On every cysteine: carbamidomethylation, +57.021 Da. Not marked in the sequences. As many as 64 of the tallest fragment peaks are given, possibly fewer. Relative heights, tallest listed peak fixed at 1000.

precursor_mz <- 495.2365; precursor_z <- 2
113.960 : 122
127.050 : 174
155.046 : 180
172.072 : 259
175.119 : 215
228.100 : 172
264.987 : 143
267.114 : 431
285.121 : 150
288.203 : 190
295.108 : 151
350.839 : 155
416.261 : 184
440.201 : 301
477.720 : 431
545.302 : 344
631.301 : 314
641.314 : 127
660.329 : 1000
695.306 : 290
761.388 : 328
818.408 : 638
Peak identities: 175.119: y1 +R; 288.203: y2 +I; 416.261: y3 +Q; 545.302: y4 +E; 660.329: y5 +D; 761.388: y6 +T; 818.408: y7 +G; 172.072: b2 +GN; 155.046: b2-NH3
Proposed peptides: {"GNGTDEQIR": 0.99}
Modifications: none
Share of listed intensity explained: 53%
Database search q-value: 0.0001
Protein's organism: Saccharomyces cerevisiae
Neutral mass: 988.458 Da

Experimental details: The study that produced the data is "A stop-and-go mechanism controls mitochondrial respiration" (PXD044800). Source species: Saccharomyces cerevisiae. The study asks how assembly of respiratory complex IV and ATP synthase (complex V) is coordinated in yeast mitochondria, identifying the protein Mra1 as a brake on complex IV assembly. Mitochondria from wild-type and knockout yeast were analysed by complexome profiling (blue-native gel slices) and by differential label-free proteomics of triplicate mitochondrial preparations. The proteins underwent trypsin digestion. Instrument = Orbitrap Exploris 480.